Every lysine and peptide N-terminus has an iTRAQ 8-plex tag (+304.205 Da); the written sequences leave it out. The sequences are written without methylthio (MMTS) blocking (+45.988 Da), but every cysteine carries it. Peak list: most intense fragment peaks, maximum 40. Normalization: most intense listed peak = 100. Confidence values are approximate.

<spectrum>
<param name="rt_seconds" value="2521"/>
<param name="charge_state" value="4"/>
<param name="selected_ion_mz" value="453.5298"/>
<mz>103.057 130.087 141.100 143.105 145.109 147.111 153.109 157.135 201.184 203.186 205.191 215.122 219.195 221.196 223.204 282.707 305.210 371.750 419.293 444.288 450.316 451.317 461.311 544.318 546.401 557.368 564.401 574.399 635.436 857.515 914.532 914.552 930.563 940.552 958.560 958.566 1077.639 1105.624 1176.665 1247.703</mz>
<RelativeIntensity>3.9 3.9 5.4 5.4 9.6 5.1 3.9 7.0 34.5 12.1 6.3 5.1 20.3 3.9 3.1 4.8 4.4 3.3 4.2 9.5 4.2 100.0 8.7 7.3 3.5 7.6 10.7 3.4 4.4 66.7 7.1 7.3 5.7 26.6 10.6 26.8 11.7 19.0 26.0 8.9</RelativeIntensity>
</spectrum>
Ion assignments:
mz,ion
451.317,y1 +K
564.401,y2 +L
282.707,y2^2
635.436,y3 +A
461.311,b1 +R
574.399,b2 +I
371.750,b4^2 +PA
857.515,b5 +D
958.560,b6 +T
1105.624,b7 +F
1176.665,b8 +A
1247.703,b9 +A
557.368,b2-NH3
940.552,b6-H2O
544.318,b7-H2O^2
546.401,a2
930.563,a6
1077.639,a7
305.210,intact tag
Candidate peptides:
1) RIPADTFAALK, probability 99%
Modified residues: only the fixed ones; Elemental formula: C69[13C]14H139N21[15N]2O21; Theoretical neutral mass: 1810.0926 Da; Share of listed intensity explained: 64%; Taxon: Homo sapiens

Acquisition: The biological material was derived from Homo sapiens. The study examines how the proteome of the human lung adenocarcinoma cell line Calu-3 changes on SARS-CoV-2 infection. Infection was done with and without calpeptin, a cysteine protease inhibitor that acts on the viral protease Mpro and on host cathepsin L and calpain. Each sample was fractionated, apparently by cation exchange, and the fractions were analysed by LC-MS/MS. The sample: strain: Calu-3; material: cells. Digested with trypsin. The instrument in this experiment was TripleTOF 5600.